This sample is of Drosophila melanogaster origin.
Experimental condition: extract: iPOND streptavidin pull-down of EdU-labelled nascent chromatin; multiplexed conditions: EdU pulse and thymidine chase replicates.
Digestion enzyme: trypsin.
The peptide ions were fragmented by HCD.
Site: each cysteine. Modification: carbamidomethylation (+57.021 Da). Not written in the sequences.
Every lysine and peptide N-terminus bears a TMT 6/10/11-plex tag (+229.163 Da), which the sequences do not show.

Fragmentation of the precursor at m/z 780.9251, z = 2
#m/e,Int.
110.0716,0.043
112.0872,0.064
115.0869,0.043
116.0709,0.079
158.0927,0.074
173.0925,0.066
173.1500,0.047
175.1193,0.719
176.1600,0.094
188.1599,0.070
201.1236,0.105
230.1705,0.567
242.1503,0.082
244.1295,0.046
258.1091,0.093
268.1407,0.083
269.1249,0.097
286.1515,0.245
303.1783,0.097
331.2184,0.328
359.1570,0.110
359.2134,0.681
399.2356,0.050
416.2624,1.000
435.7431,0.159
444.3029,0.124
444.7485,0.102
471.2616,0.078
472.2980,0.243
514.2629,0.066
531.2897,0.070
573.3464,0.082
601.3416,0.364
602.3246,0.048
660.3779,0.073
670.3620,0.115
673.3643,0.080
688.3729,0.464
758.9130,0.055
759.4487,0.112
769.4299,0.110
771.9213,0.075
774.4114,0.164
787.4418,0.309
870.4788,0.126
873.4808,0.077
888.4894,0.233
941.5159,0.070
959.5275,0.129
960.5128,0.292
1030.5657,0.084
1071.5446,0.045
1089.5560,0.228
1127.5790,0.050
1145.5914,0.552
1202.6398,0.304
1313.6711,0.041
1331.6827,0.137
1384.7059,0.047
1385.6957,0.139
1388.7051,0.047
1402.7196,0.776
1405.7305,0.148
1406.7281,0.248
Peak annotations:
y1+ +R: 175.12
y2+ +Q: 303.18
y3+ +I: 416.26
y4+ +D: 531.29
y5+ +A: 602.32
y6+ +A: 673.36
y7+ +T: 774.41
y8+ +V: 873.48
y9+ +S: 960.51
y10+ +E: 1089.56
y11+ +I: 1202.64
b1+ +E: 359.21
b2+ +I: 472.30
b3+ +E: 601.34
b4+ +S: 688.37
b5+ +V: 787.44
b6+ +T: 888.49
b7+ +A: 959.53
b8+ +A: 1030.57
b9+ +D: 1145.59
y1-NH3+: 158.09
y2-NH3+: 286.15
y3-NH3+: 399.24
y4-NH3+: 514.26
y10-H2O+: 1071.54
b4-H2O+: 670.36
b5-H2O+: 769.43
b6-H2O+: 870.48
b7-H2O+: 941.52
b9-H2O+: 1127.58
a1+: 331.22
a2+: 444.30
a3+: 573.35
a4+: 660.38
a5+: 759.45
precursor-H2O++: 771.92
TA internal: 173.09
VT internal: 201.12
IQ internal: 242.15
TAA internal: 244.13
AAD internal: 258.11
TAAD internal: 359.16
imm. R-NH3: 112.09
intact tag: 230.17
Suggested sequence: EIESVTAADIQR (prob. 0.99)
Mods: only the fixed ones
Formula: C63[13C]4H114N17[15N]O24
Theoretical neutral mass: 1559.8358 Da
Cleavages seen: 11 of 11
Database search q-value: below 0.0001
Organism: Drosophila melanogaster